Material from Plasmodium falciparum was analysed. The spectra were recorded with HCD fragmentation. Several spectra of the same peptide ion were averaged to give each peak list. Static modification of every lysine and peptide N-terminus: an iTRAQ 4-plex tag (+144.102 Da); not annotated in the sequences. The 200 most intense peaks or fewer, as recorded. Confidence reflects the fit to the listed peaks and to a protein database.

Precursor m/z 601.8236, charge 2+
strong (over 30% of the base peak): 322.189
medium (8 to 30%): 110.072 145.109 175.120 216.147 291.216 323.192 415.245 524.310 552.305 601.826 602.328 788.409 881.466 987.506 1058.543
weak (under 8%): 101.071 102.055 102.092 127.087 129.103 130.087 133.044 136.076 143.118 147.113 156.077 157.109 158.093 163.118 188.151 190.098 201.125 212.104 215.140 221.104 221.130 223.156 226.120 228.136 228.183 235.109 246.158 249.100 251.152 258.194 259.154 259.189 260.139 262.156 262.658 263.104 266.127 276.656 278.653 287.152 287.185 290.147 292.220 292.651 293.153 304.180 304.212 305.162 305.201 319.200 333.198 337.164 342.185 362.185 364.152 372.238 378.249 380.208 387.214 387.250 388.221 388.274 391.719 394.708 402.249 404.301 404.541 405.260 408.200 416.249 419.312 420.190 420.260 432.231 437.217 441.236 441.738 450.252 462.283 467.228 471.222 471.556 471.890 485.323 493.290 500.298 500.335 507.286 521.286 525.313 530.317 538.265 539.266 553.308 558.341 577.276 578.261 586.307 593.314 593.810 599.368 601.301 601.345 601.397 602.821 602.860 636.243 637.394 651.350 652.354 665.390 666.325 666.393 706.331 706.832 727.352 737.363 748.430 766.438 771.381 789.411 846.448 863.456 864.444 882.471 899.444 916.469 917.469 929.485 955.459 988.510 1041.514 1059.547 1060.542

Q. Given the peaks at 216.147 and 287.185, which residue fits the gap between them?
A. Difference 71.038, in line with alanine (A) (residue mass 71.037).

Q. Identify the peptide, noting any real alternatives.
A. {"AAQHLTDFR": "99%"}

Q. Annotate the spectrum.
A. 175.120 y_1, 322.189 y_2, 437.217 y_3, 538.265 y_4, 651.350 y_5, 788.409 y_6, 394.708 y_6(2+), 916.469 y_7, 987.506 y_8, 216.147 b_1, 287.185 b_2, 415.245 b_3, 552.305 b_4, 276.656 b_4(2+), 665.390 b_5, 333.198 b_5(2+), 766.438 b_6, 881.466 b_7, 441.236 b_7(2+), 157.109 y_1-18, 158.093 y_1-17, 304.180 y_2-18, 305.162 y_2-17, 420.190 y_3-17, 771.381 y_6-17, 899.444 y_7-17, 748.430 b_6-18, 863.456 b_7-18, 864.444 b_7-17, 432.231 b_7-18(2+), 188.151 a_1, 259.189 a_2, 387.250 a_3, 524.310 a_4, 637.394 a_5, 593.314 prec-17(2+), 601.826 prec(2+), 215.140 int(LT), 223.156 int(HL-28), 235.109 int(DF-28), 251.152 int(HL), 263.104 int(DF), 266.127 int(QH), 337.164 int(AQH), 364.152 int(TDF), 450.252 int(AQHL), 467.228 int(HLTD), 101.071 immonium Q, 110.072 immonium H, 145.109 cleaved tag, 323.192 y_2 iso1, 416.249 b_3 iso1, 441.738 b_7(2+) iso1, 525.313 a_4 iso1, 539.266 y_4 iso1, 553.308 b_4 iso1, 593.810 prec-17(2+) iso1, 602.328 prec(2+) iso1, 602.821 prec(2+) iso2, 652.354 y_5 iso1, 666.393 b_5 iso1, 789.411 y_6 iso1, 882.471 b_7 iso1, 917.469 y_7 iso1, 988.510 y_8 iso1

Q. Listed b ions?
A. b1, b2, b3, b4, b5, b6 and b7.

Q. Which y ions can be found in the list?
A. y1, y2, y3, y4, y5, y6, y7 and y8.

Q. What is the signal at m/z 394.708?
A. The ion y_6(2+) gives the peak at m/z 394.708; it corresponds to the last 6 residues (HLTDFR), charge 2+.